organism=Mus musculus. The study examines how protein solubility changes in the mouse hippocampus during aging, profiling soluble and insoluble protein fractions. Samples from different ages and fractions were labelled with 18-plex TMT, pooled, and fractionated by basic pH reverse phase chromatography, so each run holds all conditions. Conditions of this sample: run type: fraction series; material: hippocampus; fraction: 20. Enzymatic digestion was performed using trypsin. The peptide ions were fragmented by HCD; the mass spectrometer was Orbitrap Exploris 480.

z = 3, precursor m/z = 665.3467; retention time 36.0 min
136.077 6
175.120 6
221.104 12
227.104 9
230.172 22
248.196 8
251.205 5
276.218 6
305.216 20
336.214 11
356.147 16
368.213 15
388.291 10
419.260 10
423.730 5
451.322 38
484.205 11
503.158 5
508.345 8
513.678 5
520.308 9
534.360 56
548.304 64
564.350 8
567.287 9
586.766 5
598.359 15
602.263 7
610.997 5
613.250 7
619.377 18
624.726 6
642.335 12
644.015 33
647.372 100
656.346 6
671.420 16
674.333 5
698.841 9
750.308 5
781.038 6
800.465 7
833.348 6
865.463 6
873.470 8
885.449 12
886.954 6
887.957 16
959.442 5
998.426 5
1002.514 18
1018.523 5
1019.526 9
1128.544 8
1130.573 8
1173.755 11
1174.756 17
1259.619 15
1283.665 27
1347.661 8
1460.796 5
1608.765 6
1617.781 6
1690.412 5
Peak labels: 451.322 y1, 598.359 y2, 368.213 y3++, 1347.661 y8, 674.333 y8++, 419.260 b1, 548.304 b2, 647.372 b3, 873.470 b5, 1002.514 b6, 1130.573 b7, 1259.619 b8, 698.841 b9++, 534.360 y2-CH4SO, 671.420 y3-CH4SO, 336.214 y3-CH4SO++, 800.465 y4-CH4SO, 423.730 y4-H2O++, 1283.665 y8-CH4SO, 642.335 y8-CH4SO++, 520.308 a2, 619.377 a3, 644.015 parent-CH4SO+++, 227.104 int(PE), 356.147 int(PEE), 484.205 int(PEEQ), 613.250 int(PEEQE), 750.308 int(PEEQEH), 305.216 tag ion
Sequence: (+304.21)-NEVPEEQEHM(+15.99)K(+304.21)
Probability: 99%
Molecular formula: C72[13C]14H138N18[15N]4O29S
Calculated monoisotopic mass: 1993.0072 Da
Mass error: +5.6 ppm
Intensity explained: 68%
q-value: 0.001
Protein match: 1-acyl-sn-glycerol-3-phosphate acyltransferase epsilon (Agpat5, Q9D1E8)
Location: 269-279
Organism: Mus musculus
Measured neutral mass: 1993.018 Da
Order not shown by the fragments: P4-E5